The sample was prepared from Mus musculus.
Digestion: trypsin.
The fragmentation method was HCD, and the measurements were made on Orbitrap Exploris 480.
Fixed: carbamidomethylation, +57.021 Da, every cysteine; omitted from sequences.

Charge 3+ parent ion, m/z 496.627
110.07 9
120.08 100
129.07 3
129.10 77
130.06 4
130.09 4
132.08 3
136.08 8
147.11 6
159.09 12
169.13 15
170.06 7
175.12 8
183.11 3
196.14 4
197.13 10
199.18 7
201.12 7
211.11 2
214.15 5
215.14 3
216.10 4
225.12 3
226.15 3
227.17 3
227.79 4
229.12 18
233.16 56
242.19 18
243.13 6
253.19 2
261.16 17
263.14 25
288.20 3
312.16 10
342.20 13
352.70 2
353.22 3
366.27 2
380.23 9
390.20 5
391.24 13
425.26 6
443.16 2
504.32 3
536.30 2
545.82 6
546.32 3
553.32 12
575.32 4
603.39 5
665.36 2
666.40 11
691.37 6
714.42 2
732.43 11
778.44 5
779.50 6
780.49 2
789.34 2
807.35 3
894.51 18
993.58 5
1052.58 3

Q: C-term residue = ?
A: Arginine [R].

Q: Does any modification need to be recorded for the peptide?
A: No modifications to list.

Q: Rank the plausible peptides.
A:
  QLGVPVDILQHLR, 99%

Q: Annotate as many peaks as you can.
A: immonium H = 110.07, y1 = 175.12, a2 = 214.15, b2-NH3 = 225.12, y2 = 288.20, b4-H2O = 380.23, y3 = 425.26, y9^2 = 545.82, y4 = 553.32, y5 = 666.40, b7-H2O = 691.37, y7 = 894.51, y8 = 993.58

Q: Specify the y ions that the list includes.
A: y1, y2, y3, y4, y5, y7, y8 and y9.

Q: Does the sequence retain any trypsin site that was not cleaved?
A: Missed cleavages: none.

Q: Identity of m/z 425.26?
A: Ion y3 is the peak at m/z 425.26: the last 3 residues (HLR), charge 1+.

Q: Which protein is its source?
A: 1600012F09Rik protein (Yae1d1, Q5XK20), residues 202 to 214.